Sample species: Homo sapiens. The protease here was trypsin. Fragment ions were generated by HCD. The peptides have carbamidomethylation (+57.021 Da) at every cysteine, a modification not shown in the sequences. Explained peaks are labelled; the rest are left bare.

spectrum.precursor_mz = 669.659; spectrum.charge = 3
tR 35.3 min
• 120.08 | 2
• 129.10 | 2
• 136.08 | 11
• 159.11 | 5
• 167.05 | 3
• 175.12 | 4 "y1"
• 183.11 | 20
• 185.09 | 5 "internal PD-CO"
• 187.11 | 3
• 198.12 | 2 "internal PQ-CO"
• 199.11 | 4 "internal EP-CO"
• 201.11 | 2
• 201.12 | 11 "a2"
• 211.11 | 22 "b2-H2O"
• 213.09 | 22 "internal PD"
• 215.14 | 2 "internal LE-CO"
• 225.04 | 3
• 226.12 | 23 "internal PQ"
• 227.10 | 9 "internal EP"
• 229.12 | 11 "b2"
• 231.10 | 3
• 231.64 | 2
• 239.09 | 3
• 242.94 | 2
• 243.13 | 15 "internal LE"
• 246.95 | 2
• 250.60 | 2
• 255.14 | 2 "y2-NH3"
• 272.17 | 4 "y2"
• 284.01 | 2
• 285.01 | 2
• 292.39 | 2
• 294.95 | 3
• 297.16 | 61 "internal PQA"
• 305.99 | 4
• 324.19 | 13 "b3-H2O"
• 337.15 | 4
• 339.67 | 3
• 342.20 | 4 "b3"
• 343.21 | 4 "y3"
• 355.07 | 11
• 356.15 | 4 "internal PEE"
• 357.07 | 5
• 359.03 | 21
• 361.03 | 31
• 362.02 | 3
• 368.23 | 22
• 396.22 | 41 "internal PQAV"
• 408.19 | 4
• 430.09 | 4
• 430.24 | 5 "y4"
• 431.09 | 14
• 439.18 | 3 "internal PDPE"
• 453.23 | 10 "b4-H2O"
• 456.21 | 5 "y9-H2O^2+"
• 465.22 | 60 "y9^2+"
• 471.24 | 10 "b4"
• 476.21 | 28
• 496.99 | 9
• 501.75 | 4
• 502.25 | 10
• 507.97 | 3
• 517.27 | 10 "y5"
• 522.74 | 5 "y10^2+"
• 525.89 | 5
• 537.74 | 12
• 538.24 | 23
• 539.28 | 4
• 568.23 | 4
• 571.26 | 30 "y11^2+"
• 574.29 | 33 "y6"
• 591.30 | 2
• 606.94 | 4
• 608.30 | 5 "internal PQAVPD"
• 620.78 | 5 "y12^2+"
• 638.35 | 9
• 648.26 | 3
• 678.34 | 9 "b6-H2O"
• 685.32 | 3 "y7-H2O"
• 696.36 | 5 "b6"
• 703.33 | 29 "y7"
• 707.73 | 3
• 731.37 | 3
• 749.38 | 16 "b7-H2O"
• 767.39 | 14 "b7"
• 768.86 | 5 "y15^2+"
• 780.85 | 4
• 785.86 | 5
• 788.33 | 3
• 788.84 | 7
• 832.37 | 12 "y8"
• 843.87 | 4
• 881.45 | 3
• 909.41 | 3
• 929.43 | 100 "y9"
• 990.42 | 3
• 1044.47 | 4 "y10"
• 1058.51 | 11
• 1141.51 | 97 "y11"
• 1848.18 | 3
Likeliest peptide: [Acetyl]-SVLEPQAVPDPEEGSSAPR - secure
Monoisotopic mass: 2005.9593 Da | Explained intensity: 67% | Backbone bonds with an ion: 16 of 18 | Source protein: Centrosomal AT-AC splicing factor (CENATAC, Q86UT8) | Measured neutral mass: 2005.955 Da | Stretches of unproven order: S1-V2, P5-Q6